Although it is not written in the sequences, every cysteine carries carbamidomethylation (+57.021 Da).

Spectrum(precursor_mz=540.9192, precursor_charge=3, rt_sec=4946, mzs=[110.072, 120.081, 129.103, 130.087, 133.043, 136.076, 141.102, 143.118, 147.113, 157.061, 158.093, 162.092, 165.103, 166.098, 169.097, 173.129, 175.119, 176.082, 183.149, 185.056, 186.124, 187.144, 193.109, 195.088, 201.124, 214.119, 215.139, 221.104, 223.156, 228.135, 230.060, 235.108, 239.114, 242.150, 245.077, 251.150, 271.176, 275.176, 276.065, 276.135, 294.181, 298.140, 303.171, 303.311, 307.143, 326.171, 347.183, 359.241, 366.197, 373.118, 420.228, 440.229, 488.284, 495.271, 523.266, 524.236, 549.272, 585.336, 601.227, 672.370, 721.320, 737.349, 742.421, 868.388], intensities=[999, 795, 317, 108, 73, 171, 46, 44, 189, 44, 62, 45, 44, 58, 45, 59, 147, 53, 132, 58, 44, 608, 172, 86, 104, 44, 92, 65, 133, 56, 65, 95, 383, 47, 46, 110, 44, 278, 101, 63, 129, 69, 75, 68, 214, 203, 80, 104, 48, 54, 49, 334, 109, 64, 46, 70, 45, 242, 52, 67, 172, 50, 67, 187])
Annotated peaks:
120.081,F immonium
133.043,a1
158.093,y1-NH3
175.119,y1
271.176,y2-NH3
276.065,b2
298.140,int(PEA)
326.171,int(DPI)
359.241,y3
373.118,b3
488.284,y4
585.336,y5
601.227,b5
672.370,y6
Peptide call: CDPIDFSNSPEALR
Confidence: very high, 99%
Mods: only the fixed ones | Elemental formula: C68H105N19O25S | Theoretical neutral mass: 1619.7250 Da | Backbone bonds with an ion: 8 of 13 | Protein's organism: Mus musculus | Observed mass: 1619.736 Da | Order not fixed by the main ion series: C1-D2, I4-D5, F6-N8, A12-L13

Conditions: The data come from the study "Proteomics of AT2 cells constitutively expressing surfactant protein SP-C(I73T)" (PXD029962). The analysed material came from Mus musculus. Sample details: strain: C57BL/6J; material: isolated lung alveolar type 2 cells; genotype: Sftpc I73T knock-in with Emc3 deletion in AT2 cells (I73T/CreERT;Emc3 flox/flox). enzyme=trypsin. Note that the data were acquired on Q Exactive HF with HCD fragmentation.